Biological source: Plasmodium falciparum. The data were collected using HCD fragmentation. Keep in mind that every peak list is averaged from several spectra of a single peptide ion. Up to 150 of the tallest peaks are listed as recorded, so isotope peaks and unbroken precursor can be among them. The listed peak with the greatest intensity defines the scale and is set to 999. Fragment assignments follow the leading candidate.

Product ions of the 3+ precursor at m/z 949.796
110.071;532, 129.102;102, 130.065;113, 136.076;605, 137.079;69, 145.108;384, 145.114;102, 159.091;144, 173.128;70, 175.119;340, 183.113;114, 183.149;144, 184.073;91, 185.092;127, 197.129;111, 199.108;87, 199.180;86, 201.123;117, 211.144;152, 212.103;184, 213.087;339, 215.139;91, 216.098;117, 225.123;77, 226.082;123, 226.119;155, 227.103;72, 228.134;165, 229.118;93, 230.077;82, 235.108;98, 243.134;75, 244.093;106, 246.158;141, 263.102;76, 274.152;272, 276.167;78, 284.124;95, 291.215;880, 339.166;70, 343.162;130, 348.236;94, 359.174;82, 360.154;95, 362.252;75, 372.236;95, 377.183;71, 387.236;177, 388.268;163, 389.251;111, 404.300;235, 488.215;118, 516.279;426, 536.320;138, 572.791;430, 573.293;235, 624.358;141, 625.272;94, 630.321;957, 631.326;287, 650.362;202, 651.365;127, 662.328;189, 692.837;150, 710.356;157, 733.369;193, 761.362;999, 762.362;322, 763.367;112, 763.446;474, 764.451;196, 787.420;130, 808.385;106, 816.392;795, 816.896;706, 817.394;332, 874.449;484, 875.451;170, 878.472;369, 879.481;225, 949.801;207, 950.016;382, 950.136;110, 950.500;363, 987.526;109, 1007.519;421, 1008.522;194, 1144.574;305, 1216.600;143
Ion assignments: y1 +R = 175.119, y2 +T = 276.167, y3 +L = 389.251, y4 +F = 536.320, y5 +N = 650.362, y6 +L = 763.446, y7 +D = 878.472, y8 +E = 1007.519, y9 +H = 1144.574, y9^2+ = 572.791, y11^2+ +FQ = 710.356, y13^2+ +PD = 816.392, b1 +(itraq4)-E = 274.152, b2 +I = 387.236, b3 +E = 516.279, b4 +N = 630.321, b5 +M = 761.362, b6 +I = 874.449, b7 +L = 987.526, b9 +ND = 1216.600, a1 = 246.158, a5 = 733.369, parent^3+ = 949.801, int DP-CO = 185.092, int LT-H2O = 197.129, int DL-CO = 201.123, int DP = 213.087, int LT = 215.139, int EN-CO = 216.098, int IE-H2O = 225.123, int EN-H2O = 226.082, int LN = 228.134, int DL = 229.118, int ND = 230.077, int DF-CO = 235.108, int IE = 243.134, int EN = 244.093, int DF = 263.102, int LND = 343.162, int NMI = 359.174, int PDF = 360.154, int IENM = 488.215, int PDFQH = 625.272, Imm-H = 110.071, cleaved tag = 145.108, y9^2+ iso1 = 573.293, b4 iso1 = 631.326, y5 iso1 = 651.365, b5 iso1 = 762.362, b5 iso2 = 763.367, y6 iso1 = 764.451, y13^2+ iso1 = 816.896, y13^2+ iso2 = 817.394, b6 iso1 = 875.451, y7 iso1 = 879.481, parent^3+ iso1 = 950.136, y8 iso1 = 1008.522
First choice: (itraq4)-EIENMILNDPDFQHEDLNFLTR
Probability correct: 99%
Other contenders: n/a
Formula: C122[13C]3H191N32[15N]O41S
Matched intensity: 72%
Bond coverage: 18 of 21
Order not fixed by the main ion series: N8-D9, P10-D11, F12-Q13